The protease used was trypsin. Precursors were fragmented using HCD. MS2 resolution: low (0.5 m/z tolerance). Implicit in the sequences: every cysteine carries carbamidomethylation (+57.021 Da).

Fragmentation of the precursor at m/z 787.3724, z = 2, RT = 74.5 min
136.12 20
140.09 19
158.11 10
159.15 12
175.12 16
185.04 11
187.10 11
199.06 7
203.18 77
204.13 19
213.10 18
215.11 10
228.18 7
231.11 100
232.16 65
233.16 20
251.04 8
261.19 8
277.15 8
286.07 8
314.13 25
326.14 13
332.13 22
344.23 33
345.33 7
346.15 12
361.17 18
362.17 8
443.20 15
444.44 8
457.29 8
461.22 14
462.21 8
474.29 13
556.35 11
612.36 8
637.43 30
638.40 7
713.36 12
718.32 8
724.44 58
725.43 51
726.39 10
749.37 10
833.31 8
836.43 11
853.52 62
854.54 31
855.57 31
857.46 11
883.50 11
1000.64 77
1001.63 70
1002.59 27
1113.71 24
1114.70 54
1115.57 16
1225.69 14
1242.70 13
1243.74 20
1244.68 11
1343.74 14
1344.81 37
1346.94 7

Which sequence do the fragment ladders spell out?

Precursor neutral mass is 1572.730 Da (m/z 787.3724, charge state 2+).

y ions: C-terminus first, starting mass water plus a proton (19.018):
y1 175.12: +156.10 = R
y 361.17: +186.05 = possibly W, or A + D, or E + G, or S + V
y 474.29: +113.12 = L/I
y 637.43: +163.14 = Y
y 724.44: +87.01 = S
y 853.52: +129.08 = E
y 1000.64: +147.12 = F
y 1113.71: +113.07 = L/I
y 1242.70: +128.99 = E
y 1343.74: +101.04 = T
Taking the last y ion from MH+ leaves 230.00 = possibly D + D, or E + T, or M + V

b series read N-terminus first; origin at a proton (1.007):
b2 231.11: +230.10 = possibly D + D, or E + T, or M + V
b3 332.13: +101.02 = T
b4 461.22: +129.09 = E

These singly charged ions give only part of the sequence: [gap 230.10]TELFESYL[gap 186.05]R. I and L are not distinguished.

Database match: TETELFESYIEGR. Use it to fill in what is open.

TE accounts for the 230.10 gap (calc. 230.090).
EG accounts for the 186.05 gap (calc. 186.064).
Whole peptide: calculated 1572.731 Da, measured 1572.730.

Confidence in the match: 0.99
Annotated peaks:
175.12  y1+
361.17  y3+
474.29  y4+
637.43  y5+
724.44  y6+
853.52  y7+
1000.64  y8+
1113.71  y9+
1242.70  y10+
1343.74  y11+
231.11  b2+
332.13  b3+
461.22  b4+
158.11  y1-NH3+
215.11  y2-NH3+
344.23  y3-NH3+
457.29  y4-NH3+
836.43  y7-NH3+
1225.69  y10-NH3+
213.10  b2-H2O+
314.13  b3-H2O+
443.20  b4-H2O+
556.35  b5-H2O+
203.18  a2+
136.12  Imm-Y
638.40  y5+ isotope
854.54  y7+ isotope